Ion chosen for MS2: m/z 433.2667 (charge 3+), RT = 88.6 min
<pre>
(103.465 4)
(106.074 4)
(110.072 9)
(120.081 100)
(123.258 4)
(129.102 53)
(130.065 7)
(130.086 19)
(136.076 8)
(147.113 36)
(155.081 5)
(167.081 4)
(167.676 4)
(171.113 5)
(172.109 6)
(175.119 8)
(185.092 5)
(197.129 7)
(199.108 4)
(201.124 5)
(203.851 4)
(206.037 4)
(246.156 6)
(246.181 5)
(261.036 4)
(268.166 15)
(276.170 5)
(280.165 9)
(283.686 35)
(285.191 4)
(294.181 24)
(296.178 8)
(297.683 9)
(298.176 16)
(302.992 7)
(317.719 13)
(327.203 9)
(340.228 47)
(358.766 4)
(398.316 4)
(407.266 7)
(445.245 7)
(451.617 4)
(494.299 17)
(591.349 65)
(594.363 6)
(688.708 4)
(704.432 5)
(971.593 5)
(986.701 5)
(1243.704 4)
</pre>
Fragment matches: 147.113 [y1 +K], 294.181 [y2 +F], 407.266 [y3 +L], 494.299 [y4 +S], 591.349 [y5 +P], 296.178 [y5++], 704.432 [y6 +L], 971.593 [y9 +PGL], 199.108 [b2 +PT], 327.203 [b3 +K], 594.363 [b6 +PGL], 297.683 [b6++], 129.102 [y1-H2O], 130.086 [y1-NH3], 276.170 [y2-H2O], 171.113 [a2], 155.081 [internal PG], 167.081 [internal PS-H2O], 185.092 [internal PS], 201.124 [internal SL], 268.166 [internal PGL], 280.165 [internal LPS-H2O], 298.176 [internal LPS], 445.245 [internal PSLF], 120.081 [imm F]
Likeliest peptide: PTKPGLLPSLFK - 99%
Mods: none
Calculated mass: 1296.7806 Da
Share of listed intensity explained: 68%
Backbone bonds with an ion: 8 of 11
Species: Homo sapiens

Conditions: The sample under study is from Homo sapiens. The sample: extract: depleted plasma, basic reversed-phase peptide fraction; fraction: 3. Digestion protease: trypsin. The fragmentation method was HCD.